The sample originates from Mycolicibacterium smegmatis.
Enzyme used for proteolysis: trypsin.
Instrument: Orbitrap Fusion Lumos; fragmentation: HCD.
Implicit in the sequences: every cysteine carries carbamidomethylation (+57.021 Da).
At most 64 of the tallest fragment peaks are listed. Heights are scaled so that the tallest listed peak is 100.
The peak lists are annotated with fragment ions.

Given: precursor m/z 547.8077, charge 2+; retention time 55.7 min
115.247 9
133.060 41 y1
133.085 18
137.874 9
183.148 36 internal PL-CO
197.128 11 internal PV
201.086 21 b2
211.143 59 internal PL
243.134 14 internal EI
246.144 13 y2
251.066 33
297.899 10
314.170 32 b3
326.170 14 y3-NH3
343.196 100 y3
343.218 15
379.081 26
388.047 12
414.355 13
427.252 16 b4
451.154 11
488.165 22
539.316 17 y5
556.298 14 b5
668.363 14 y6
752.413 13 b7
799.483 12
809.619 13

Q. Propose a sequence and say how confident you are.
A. AEILEPVPLN (near certain)

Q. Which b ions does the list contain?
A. b2, b3, b4, b5 and b7.

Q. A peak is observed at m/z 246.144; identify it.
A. m/z 246.144, ion y2, the last 2 residues (LN), charge 1+.